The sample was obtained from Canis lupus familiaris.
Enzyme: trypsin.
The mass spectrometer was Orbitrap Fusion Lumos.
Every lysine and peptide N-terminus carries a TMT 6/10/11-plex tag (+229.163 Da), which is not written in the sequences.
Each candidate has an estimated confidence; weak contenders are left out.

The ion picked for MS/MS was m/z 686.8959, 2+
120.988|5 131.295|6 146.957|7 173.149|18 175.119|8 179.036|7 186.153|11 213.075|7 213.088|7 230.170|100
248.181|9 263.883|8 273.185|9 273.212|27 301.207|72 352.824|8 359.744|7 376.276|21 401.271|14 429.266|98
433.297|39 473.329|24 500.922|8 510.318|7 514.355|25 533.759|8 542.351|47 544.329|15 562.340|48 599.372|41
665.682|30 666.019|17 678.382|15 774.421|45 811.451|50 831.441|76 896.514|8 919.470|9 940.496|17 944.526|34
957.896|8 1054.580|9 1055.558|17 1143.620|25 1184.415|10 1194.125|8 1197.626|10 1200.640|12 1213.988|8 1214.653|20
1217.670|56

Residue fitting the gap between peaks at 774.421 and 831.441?
The interval measures 57.020 and matches glycine (G), residue mass 57.021.

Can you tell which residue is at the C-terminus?
K, that is, lysine.

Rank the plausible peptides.
1. AQLGPDEGK (confident)

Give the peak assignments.
376.276 = y1 +K; 433.297 = y2 +G; 562.340 = y3 +E; 774.421 = y5 +PD; 831.441 = y6 +G; 944.526 = y7 +L; 301.207 = b1 +A; 429.266 = b2 +Q; 542.351 = b3 +L; 599.372 = b4 +G; 811.451 = b6 +PD; 940.496 = b7 +E; 544.329 = y3-H2O; 1054.580 = y8-H2O; 1055.558 = y8-NH3; 273.212 = a1; 401.271 = a2; 514.355 = a3; 678.382 = precursor-NH3^2; 213.088 = int. PD; 230.170 = tag ion